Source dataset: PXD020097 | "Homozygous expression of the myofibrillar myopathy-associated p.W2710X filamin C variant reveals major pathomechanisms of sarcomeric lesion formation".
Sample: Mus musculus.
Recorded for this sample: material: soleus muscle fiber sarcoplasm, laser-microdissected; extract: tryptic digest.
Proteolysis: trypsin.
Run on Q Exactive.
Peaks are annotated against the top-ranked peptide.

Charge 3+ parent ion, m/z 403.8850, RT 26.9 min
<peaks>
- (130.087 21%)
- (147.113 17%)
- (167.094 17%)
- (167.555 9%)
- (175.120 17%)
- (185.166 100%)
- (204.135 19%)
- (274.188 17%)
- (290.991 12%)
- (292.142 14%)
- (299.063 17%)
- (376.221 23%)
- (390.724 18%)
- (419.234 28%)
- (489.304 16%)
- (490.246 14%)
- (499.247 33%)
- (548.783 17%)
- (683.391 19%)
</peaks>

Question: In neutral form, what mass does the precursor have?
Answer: From (m/z − 1.00728) × 3 we get 1208.633 Da.

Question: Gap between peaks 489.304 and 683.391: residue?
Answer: The interval measures 194.087 and matches histidine (H) with carbamidomethylation, residue mass 194.080.

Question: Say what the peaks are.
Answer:
- y1, 147.11
- y4, 376.22
- y5, 489.30
- y6, 683.39
- y7^2, 390.72
- y8^2, 419.23
- y9^2, 499.25
- y10^2, 548.78
- y1-17, 130.09
- y9-18^2, 490.25
- a2, 185.17
- int PH[Carbamidomethyl], 292.14

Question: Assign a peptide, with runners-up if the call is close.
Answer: LVC[Carbamidomethyl]GPH[Carbamidomethyl]IASAK (0.90)

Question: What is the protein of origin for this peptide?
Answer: Titin (Ttn, A2ASS6), residues 9617 to 9627.

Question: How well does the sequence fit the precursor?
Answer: Calculated m/z 403.8851 implies an error of -0.3 ppm.